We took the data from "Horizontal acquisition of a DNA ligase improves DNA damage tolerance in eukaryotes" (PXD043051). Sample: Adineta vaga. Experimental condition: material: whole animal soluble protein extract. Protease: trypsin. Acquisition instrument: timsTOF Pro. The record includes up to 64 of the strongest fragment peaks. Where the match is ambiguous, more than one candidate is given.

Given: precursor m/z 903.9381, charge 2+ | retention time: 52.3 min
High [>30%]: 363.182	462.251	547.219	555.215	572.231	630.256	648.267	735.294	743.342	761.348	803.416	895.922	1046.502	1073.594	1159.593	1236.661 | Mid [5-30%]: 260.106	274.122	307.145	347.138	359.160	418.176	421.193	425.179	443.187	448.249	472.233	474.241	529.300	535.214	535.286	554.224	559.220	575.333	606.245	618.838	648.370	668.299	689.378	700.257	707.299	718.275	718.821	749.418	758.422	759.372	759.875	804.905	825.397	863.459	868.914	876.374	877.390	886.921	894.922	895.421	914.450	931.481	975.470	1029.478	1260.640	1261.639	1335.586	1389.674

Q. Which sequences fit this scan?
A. {"ASMQETIDQNNLVGMR": "90%"}

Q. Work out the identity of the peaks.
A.
1046.502: y9
363.182: y3
462.251: y4
895.922: precursor-NH3²⁺+i
547.219: b5
803.416: y7
630.256: b6-H2O
648.267: b6
743.342: b7-H2O
1159.593: y10
761.348: b7
1261.639: y11+i
895.421: precursor-NH3²⁺
689.378: y6
931.481: y8
759.875: y13²⁺+i
575.333: y5
1260.640: y11
759.372: y13²⁺
418.176: b4
1389.674: y12
260.106: internal MQ
359.160: internal QET
894.922: precursor-H2O²⁺
914.450: y8-NH3
347.138: internal SMQ
1029.478: y9-NH3
876.374: b8